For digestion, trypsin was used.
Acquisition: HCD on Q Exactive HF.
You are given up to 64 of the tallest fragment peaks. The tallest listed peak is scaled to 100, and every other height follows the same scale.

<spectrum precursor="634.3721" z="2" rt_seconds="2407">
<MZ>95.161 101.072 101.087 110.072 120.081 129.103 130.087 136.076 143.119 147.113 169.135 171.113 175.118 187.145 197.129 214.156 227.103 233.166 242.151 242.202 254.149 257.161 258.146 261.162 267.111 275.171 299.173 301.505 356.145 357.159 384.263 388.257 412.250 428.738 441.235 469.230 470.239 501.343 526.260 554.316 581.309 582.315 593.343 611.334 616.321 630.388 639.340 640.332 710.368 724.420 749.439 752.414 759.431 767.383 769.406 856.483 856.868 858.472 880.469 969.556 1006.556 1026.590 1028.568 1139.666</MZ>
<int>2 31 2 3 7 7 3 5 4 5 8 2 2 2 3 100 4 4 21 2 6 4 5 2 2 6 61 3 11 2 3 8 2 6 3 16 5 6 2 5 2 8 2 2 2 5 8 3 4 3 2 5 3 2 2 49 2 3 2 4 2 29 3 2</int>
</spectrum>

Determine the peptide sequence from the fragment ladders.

Since the precursor at m/z 634.3721 has charge 2+, its neutral mass is 1266.730 Da.

Here is the y series, read from the C-terminus and starting from water plus a proton (19.018):
y1 147.113: +128.095 = K
y2 275.171: +128.058 = Q
y3 388.257: +113.086 = L/I
y4 501.343: +113.086 = L/I
y5 630.388: +129.045 = E
y6 759.431: +129.043 = E
y7 856.483: +97.052 = P
y8 969.556: +113.073 = L/I
y9 1026.590: +57.034 = G
y10 1139.666: +113.076 = L/I
From the final y ion to the whole peptide (MH+): 128.07 = A with the terminal +57.02

b series, reading in from the N-terminus, initial value a proton (1.007):
b2 242.151: +241.144 = a gap that could be L/I + Q
b3 299.173: +57.022 = G
b4 412.250: +113.077 = L/I
b ion 767.383: +355.133 = an open gap
b ion 880.469: +113.086 = L/I
How far from the last b ion to MH+ minus water? 369.26 = an open gap

[Carbamidomethyl]-AIGLPEELIQK is the matched peptide, and its calculated mass is 1266.718 Da. The mass differences alone cannot distinguish L from I.

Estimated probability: 85%
Interpreted peaks:
147.113 → y1
275.171 → y2
388.257 → y3
501.343 → y4
630.388 → y5
759.431 → y6
856.483 → y7
428.738 → y7++
969.556 → y8
1026.590 → y9
1139.666 → y10
242.151 → b2
299.173 → b3
412.250 → b4
767.383 → b7
880.469 → b8
129.103 → y1-H2O
130.087 → y1-NH3
257.161 → y2-H2O
258.146 → y2-NH3
101.072 → a1
214.156 → a2
384.263 → a4
143.119 → IG-CO internal
171.113 → IG internal
227.103 → PE internal
356.145 → PEE internal
469.230 → LPEE internal
582.315 → PEELI internal